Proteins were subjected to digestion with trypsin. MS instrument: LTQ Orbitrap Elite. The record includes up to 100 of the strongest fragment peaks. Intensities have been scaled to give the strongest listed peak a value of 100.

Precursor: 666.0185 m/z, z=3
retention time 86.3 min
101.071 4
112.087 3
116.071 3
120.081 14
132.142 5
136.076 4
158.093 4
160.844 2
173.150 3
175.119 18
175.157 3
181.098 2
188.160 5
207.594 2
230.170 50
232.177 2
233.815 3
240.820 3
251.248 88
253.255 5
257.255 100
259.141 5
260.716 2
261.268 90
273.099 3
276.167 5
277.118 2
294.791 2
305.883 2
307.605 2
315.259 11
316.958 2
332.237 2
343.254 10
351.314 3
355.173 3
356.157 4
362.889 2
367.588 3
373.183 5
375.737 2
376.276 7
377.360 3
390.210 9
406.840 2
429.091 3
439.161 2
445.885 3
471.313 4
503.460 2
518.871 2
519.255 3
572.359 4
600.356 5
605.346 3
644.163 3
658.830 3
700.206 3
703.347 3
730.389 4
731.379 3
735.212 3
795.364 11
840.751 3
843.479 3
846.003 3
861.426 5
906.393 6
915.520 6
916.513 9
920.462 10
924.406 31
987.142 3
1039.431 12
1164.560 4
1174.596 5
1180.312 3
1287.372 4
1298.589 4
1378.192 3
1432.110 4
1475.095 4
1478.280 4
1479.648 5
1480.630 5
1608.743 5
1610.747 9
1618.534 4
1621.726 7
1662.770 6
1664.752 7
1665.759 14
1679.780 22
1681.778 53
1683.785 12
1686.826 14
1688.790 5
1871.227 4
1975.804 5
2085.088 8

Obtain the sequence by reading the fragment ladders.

Since the precursor at m/z 666.0185 has charge 3+, its neutral mass is 1995.034 Da.

Start at 19.018 (water plus a proton) and follow the y series from the C-terminus:
y1 175.119: +156.101 = R
y2 276.167: +101.048 = T
y3 390.210: +114.043 = N
y4 519.255: +129.045 = E
y6 795.364: +276.109 = maybe E + F; order not shown
y7 924.406: +129.042 = E
y8 1039.431: +115.025 = D
Last y -> MH+ (whole peptide): 956.61 = residues not identified by this step

b series, N-terminal end first, starting from the mass of a proton (1.007):
b1 343.254: +342.247 = L/I with the terminal +229.16
b2 471.313: +128.059 = Q
b3 600.356: +129.043 = E

Given the precursor mass, the b ion at 600.356 and the y ion at 1039.431 break bonds that are 357.26 apart: K(+229.16)

Putting the steps together: [TMT6plex]-LQEK[TMT6plex]DE[276.109 Da]ENTR. This is not a full sequence. L = Leu or Ile.

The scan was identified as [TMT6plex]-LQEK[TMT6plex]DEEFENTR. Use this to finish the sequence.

EF accounts for the 276.109 gap (calc. 276.111).
Its calculated mass is 1995.031 Da, and the precursor gives 1995.034.

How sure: 99%
Fragment annotation: 175.119 is y1 | 276.167 is y2 | 390.210 is y3 | 519.255 is y4 | 795.364 is y6 | 924.406 is y7 | 1039.431 is y8 | 343.254 is b1 | 471.313 is b2 | 600.356 is b3 | 158.093 is y1-17 | 259.141 is y2-17 | 373.183 is y3-17 | 906.393 is y7-18 | 730.389 is b8-18^2+ | 315.259 is a1 | 572.359 is a3 | 101.071 is imm Q | 112.087 is imm R-17 | 120.081 is imm F | 230.170 is intact tag